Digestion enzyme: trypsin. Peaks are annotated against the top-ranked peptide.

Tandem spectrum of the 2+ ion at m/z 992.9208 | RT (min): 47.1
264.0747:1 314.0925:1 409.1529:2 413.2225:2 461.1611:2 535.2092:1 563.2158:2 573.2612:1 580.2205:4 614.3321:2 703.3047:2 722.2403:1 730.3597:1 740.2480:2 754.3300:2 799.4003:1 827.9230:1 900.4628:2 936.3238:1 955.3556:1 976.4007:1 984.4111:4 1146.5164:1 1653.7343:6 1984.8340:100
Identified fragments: y3 +THR at 413.2225, y7 at 799.4003, y8 +T at 900.4628, y10 +DM at 1146.5164, y12²⁺ +C[Carbamidomethyl]V at 703.3047, y14 +FT at 1653.7343, b5 at 580.2205, b6 +C[Carbamidomethyl] at 740.2480, b3-H2O at 314.0925, b4-H2O at 461.1611, b6-H2O at 722.2403, b8-H2O at 936.3238, parent-NH3²⁺ at 984.4111, parent at 1984.8340, FTC[Carbamidomethyl] internal at 409.1529
Candidate sequences:
#1 DSEFTC[Carbamidomethyl]VDMTADSITHR, 90%
Elemental formula: C80H125N23O32S2; Monoisotopic mass: 1983.8302 Da; Error: -1.6 ppm; Backbone bonds with an ion: 7 of 16; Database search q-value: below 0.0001